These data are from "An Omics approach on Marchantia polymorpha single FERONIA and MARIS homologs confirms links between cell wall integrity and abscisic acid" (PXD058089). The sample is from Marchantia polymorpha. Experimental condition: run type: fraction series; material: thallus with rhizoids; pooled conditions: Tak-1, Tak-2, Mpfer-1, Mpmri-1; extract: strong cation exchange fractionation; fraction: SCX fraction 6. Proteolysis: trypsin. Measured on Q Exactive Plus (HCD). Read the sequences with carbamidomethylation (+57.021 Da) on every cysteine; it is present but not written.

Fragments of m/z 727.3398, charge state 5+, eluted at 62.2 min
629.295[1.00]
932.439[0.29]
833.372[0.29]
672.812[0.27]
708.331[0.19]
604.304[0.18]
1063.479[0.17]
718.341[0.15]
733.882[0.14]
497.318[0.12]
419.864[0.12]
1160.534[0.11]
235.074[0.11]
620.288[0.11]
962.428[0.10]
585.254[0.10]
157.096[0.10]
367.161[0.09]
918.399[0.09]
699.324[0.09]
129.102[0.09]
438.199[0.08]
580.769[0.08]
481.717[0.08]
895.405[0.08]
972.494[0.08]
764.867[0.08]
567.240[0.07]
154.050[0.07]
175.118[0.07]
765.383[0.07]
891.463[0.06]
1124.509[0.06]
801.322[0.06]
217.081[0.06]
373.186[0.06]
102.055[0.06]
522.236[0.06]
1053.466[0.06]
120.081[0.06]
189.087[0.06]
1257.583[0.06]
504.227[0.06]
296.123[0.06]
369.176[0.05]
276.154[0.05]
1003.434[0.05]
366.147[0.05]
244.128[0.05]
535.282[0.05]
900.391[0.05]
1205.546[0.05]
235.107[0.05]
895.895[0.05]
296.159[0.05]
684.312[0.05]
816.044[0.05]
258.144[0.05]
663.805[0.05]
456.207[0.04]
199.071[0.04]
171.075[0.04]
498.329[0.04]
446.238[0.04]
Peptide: ESPAAESEVSTVSEEKDTEVIASPPTPAEHHDEK
P(correct): 0.90
Close rivals: none in contention
Chemical formula: C152H238N40O63
Calculated mass: 3631.6649 Da
Share of listed intensity explained: 58%
Bond coverage: 15 of 33
Protein's organism: Marchantia polymorpha
Observed mass: 3631.663 Da
Residues the ladder does not order: E1-S2, P3-A5, S7-E8, S10-V12, S13-E19, P27-D32, E33-K34
Fragment assignments: 276.154 (y2); 962.428 (y8); 481.717 (y8²⁺); 1063.479 (y9); 1160.534 (y10); 580.769 (y10²⁺); 1257.583 (y11); 629.295 (y11²⁺); 419.864 (y11³⁺); 672.812 (y12²⁺); 708.331 (y13²⁺); 764.867 (y14²⁺); 816.044 (y22³⁺); 217.081 (b2); 456.207 (b5); 585.254 (b6); 801.322 (b8); 900.391 (b9); 1003.434 (b19²⁺); 129.102 (y1-H2O); 258.144 (y2-H2O); 620.288 (y11-H2O²⁺); 663.805 (y12-H2O²⁺); 699.324 (y13-H2O²⁺); 199.071 (b2-H2O); 296.123 (b3-H2O); 367.161 (b4-H2O); 438.199 (b5-H2O); 567.240 (b6-H2O); 102.055 (a1); 189.087 (a2); 244.128 (internal KD); 296.159 (internal PPT); 369.176 (internal PAAE)